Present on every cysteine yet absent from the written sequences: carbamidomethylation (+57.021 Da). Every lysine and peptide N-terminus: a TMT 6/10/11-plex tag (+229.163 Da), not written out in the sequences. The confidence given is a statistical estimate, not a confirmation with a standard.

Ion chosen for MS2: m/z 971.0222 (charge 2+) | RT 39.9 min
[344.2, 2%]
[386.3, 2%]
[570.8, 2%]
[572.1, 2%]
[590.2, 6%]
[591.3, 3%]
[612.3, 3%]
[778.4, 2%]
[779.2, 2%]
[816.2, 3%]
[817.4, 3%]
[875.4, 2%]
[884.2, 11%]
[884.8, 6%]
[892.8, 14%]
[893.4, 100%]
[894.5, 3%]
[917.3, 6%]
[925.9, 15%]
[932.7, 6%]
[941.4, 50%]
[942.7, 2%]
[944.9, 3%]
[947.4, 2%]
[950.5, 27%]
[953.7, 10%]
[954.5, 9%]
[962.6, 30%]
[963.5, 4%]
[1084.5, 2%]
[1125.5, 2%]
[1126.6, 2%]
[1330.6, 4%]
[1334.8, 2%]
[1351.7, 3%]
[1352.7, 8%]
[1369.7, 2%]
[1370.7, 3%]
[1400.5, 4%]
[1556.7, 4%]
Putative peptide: RPEMLLRPESCPAR (90%)
PTMs: only the fixed ones | Mass error: +0.6 ppm | Protein match: Agrin (AGRN, O00468) | Protein positions: 339-352 | Organism: Homo sapiens | Residues the ladder does not order: P2-E3, M4-R7, P8-E9, S10-A13
Peak annotations: {"386.3": "b1", "590.2": "y5", "612.3": "b3", "778.4": "y13(2+)", "816.2": "y7", "884.2": "b13(2+)", "941.4": "a6", "1125.5": "b7", "1126.6": "b7 isotope", "1334.8": "b9-NH3", "1351.7": "b9"}

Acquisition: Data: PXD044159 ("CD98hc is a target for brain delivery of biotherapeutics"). Organism(s): Homo sapiens. Peptides were produced with trypsin as the protease. Setup: Orbitrap Fusion, CID. Fragment tolerance: 0.5 m/z.